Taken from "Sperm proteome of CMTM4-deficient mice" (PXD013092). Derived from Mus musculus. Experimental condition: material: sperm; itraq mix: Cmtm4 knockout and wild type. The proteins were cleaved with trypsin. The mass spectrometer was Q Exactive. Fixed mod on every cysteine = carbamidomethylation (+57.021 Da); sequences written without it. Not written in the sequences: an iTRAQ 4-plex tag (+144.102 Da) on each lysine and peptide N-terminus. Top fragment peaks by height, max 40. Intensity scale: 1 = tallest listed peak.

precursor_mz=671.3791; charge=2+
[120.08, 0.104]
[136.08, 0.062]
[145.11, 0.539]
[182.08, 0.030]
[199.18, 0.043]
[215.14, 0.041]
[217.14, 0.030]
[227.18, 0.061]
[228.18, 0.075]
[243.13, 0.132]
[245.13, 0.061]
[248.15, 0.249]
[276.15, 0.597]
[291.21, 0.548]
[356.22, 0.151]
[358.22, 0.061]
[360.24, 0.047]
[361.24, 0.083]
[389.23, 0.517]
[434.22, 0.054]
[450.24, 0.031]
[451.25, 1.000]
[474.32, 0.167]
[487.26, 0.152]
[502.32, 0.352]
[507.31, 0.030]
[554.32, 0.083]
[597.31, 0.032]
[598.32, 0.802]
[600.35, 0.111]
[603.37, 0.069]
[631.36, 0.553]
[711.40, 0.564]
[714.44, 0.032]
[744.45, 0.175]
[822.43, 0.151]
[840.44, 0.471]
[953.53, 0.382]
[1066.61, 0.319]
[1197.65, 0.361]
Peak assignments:
| m/z | ion |
|---|---|
| 291.21 | y1 +K |
| 451.25 | y2 +C |
| 598.32 | y3 +F |
| 711.40 | y4 +L |
| 840.44 | y5 +E |
| 953.53 | y6 +L |
| 1066.61 | y7 +L |
| 276.15 | b1 +M |
| 389.23 | b2 +L |
| 502.32 | b3 +L |
| 631.36 | b4 +E |
| 744.45 | b5 +L |
| 434.22 | y2-NH3 |
| 822.43 | y5-H2O |
| 248.15 | a1 |
| 361.24 | a2 |
| 474.32 | a3 |
| 603.37 | a4 |
| 199.18 | internal LL-CO |
| 215.14 | internal LE-CO |
| 227.18 | internal LL |
| 243.13 | internal LE |
| 356.22 | internal LLE |
| 120.08 | immonium F |
| 145.11 | intact tag |
Peptide candidates:
- MLLELFCK, very high
Mods: only the fixed ones
Theoretical neutral mass: 1340.7440 Da
Precursor mass error: -0.3 ppm
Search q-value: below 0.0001
Protein: Glutathione S-transferase omega-2 (Gsto2, Q8K2Q2)
Residues: 115-122
Observed mass: 1340.744 Da
Residues the ladder does not order: none